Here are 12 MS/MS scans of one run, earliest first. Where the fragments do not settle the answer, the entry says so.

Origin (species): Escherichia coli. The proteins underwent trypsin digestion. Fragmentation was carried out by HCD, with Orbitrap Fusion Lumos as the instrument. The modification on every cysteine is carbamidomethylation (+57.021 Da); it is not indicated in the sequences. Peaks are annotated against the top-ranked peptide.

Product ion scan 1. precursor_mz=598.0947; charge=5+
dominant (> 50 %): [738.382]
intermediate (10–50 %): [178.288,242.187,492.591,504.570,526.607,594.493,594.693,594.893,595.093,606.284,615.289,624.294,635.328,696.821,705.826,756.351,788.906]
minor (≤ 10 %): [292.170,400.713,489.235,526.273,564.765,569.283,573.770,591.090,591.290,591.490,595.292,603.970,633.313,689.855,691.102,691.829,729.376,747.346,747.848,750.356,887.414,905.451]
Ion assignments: -
Rank 1: no peptide assigned

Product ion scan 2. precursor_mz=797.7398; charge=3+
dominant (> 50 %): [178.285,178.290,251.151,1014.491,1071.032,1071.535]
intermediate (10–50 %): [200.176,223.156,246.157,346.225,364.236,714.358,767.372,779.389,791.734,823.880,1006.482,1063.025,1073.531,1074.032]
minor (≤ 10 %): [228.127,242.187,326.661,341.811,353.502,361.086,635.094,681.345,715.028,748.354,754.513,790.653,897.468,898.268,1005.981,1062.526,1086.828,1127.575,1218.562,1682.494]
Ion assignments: {"y2 +AR": 246.157, "y7": 767.372, "y18^2": 1014.491, "y19^2 +L": 1071.032, "y19^3": 714.358, "y20^2 +L": 1127.575, "b2 +HL": 251.151, "b3 +L": 364.236, "b19^2": 1073.531, "y18-NH3^2": 1005.981, "y19-NH3^2": 1062.526, "b3-H2O": 346.225, "b16-NH3^2": 897.468, "a2": 223.156, "prec-H2O^3": 791.734, "y18-NH3^2 isotope": 1006.482, "y19-NH3^2 isotope": 1063.025, "y19^2 isotope": 1071.535, "b19^2 isotope": 1074.032}
Rank 1: HLLPSVVHYQQQGHSVGYDAR
Assignment confidence: fairly high, 90%
Calculated monoisotopic mass: 2390.1880 Da
Precursor error: +4.0 ppm
Explained intensity: 64%
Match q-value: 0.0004

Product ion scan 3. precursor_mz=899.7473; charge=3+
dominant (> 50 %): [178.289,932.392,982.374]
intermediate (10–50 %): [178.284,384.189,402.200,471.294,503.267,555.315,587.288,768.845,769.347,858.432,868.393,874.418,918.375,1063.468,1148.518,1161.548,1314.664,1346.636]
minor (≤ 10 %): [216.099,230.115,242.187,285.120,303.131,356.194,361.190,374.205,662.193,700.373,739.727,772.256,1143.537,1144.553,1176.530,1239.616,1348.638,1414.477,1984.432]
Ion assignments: -
Rank 1: not identified

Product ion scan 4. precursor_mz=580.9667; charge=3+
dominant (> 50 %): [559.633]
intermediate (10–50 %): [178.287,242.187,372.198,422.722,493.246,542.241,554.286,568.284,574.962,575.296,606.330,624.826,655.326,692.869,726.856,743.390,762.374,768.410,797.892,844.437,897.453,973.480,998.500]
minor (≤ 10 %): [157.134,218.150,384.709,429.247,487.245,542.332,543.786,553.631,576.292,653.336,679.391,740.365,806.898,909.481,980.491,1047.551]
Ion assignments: -
Rank 1: unknown

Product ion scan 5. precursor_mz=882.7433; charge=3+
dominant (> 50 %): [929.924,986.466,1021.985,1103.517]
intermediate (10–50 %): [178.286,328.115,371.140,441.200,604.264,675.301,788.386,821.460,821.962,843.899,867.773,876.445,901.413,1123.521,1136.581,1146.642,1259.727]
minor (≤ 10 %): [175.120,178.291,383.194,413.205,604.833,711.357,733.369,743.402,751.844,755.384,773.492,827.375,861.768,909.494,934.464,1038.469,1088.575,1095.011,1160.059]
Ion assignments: {"y1 +R": 175.120, "y11^2": 604.833, "y15^2": 843.899, "y16^2 +D": 901.413, "y17^2 +G": 929.924, "y18^2 +I": 986.466, "y19^2 +A": 1021.985, "y20^2 +Y": 1103.517, "y21^2 +I": 1160.059, "b3 +DPD": 328.115, "b4 +I": 441.200, "b5 +Y": 604.264, "b6 +A": 675.301, "b7 +I": 788.386, "y20-NH3^2": 1095.011, "a4": 413.205}
Rank 1: DPDIYAIGDCASCPRPEGGFVPPR
Assignment confidence: fairly high, 90%
Calculated monoisotopic mass: 2645.2003 Da
Precursor error: +3.0 ppm
Explained intensity: 61%
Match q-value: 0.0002

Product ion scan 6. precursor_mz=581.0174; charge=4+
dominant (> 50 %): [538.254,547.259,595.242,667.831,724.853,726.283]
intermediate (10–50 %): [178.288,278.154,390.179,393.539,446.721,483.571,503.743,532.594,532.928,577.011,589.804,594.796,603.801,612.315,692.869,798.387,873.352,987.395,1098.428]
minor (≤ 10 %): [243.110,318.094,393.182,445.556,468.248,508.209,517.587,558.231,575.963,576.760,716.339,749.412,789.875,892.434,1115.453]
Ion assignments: {"y2 +MK": 278.154, "y3 +D": 393.182, "y4 +D": 508.209, "y5 +S": 595.242, "y6 +M": 726.283, "y7 +F": 873.352, "y8 +N": 987.395, "y9 +Q": 1115.453, "y9^2": 558.231, "b6^2": 390.179, "b7 +I": 892.434, "b7^2": 446.721, "b8^2 +N": 503.743, "b9^2 +S": 547.259, "b10^2 +I": 603.801, "b11^2 +Q": 667.831, "b11^3": 445.556, "b12^2 +N": 724.853, "b12^3": 483.571, "b13^2 +F": 798.387, "b13^3": 532.594, "y9-NH3": 1098.428, "b9-H2O^2": 538.254, "b10-H2O^2": 594.796, "b12-NH3^2": 716.339, "b13-NH3^2": 789.875, "prec-NH3^4": 576.760, "internal QN": 243.110, "internal SDD": 318.094, "b13^3 isotope": 532.928, "prec-NH3^4 isotope": 577.011}
Rank 1: HFIDHEINSIQNFMSDDMK
Assignment confidence: high, 99%
Calculated monoisotopic mass: 2320.0253 Da
Precursor error: +6.6 ppm
Explained intensity: 89%
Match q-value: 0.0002

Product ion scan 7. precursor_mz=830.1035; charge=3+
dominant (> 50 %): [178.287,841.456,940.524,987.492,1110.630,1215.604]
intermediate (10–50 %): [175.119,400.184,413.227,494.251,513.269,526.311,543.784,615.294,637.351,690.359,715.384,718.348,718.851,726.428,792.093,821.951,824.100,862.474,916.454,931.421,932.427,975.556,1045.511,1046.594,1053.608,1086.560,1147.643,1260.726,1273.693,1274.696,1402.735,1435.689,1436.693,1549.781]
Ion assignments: {"y1 +R": 175.119, "y3 +TH": 413.227, "y4 +L": 526.311, "y6 +SI": 726.428, "y7 +D": 841.456, "y8 +V": 940.524, "y9 +L": 1053.608, "y10 +G": 1110.630, "y11 +Y": 1273.693, "y11^2": 637.351, "y12 +E": 1402.735, "b6": 690.359, "b8 +PE": 916.454, "b9 +A": 987.492, "b9^2": 494.251, "b10 +V": 1086.560, "b10^2": 543.784, "b11 +E": 1215.604, "b13 +YG": 1435.689, "b13^2": 718.348, "prec-H2O^3": 824.100, "b13^2 isotope": 718.851, "y11 isotope": 1274.696, "b13 isotope": 1436.693}
Rank 1: DRFLSAPEAVEYGLVDSILTHR
Assignment confidence: high, 99%
Calculated monoisotopic mass: 2487.2758 Da
Precursor error: +5.2 ppm
Explained intensity: 70%
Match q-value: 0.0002

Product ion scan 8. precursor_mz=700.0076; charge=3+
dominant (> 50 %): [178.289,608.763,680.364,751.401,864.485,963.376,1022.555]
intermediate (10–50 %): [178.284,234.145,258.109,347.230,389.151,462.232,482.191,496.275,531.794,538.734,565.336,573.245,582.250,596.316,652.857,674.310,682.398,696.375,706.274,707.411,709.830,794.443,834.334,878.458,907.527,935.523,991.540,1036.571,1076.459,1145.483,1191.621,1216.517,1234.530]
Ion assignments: {"y2 +SK": 234.145, "y3 +I": 347.230, "y5 +FA": 565.336, "y6 +D": 680.364, "y7 +A": 751.401, "y8 +L": 864.485, "y9 +A": 935.523, "y10 +S": 1022.555, "b3 +CDI": 389.151, "b6 +TSE": 706.274, "b7 +Q": 834.334, "b8 +E": 963.376, "b9 +L": 1076.459, "b11 +SA": 1234.530, "b10-H2O": 1145.483, "b11-H2O": 1216.517, "internal EQ": 258.109}
Rank 1: CDITSEQELSALADFAISK
Assignment confidence: high, 99%
Calculated monoisotopic mass: 2096.9936 Da
Precursor error: +3.5 ppm
Explained intensity: 48%
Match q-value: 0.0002

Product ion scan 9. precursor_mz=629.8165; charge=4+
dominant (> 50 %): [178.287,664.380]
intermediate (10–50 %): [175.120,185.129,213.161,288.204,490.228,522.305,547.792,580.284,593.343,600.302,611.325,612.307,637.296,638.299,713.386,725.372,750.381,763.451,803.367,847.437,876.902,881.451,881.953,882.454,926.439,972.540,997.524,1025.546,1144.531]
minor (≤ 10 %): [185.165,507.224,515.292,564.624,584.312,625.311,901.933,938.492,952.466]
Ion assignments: -
Rank 1: not identified

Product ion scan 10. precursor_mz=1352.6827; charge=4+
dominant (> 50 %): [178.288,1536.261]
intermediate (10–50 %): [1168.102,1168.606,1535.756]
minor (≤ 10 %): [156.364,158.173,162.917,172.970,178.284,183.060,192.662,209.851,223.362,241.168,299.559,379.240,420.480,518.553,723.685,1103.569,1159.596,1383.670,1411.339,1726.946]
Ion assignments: -
Rank 1: not identified

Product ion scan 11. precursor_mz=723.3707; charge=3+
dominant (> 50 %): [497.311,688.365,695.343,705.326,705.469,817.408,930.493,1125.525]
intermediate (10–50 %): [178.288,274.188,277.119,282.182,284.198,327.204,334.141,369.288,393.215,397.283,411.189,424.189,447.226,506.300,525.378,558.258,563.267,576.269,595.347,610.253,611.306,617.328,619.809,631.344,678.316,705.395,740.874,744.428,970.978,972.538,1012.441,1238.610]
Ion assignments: {"y2 +VR": 274.188, "y5 +EVD": 617.328, "y6 +A": 688.365, "y7 +E": 817.408, "y8 +L": 930.493, "b9": 1012.441, "b10 +I": 1125.525, "b10^2": 563.267, "b11 +L": 1238.610, "b11^2": 619.809, "b13^2 +LE": 740.874}
Rank 1: GTDPDHIFEILLEAEVDVR
Assignment confidence: fairly high, 90%
Calculated monoisotopic mass: 2167.0797 Da
Precursor error: +4.9 ppm
Explained intensity: 35%
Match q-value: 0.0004

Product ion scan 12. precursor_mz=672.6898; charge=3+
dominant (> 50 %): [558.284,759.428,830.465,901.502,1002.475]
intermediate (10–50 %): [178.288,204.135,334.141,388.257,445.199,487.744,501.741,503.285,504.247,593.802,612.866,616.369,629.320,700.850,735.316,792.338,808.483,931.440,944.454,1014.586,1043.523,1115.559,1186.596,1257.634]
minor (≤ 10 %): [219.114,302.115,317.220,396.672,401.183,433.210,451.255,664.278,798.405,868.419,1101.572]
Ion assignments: -
Rank 1: not identified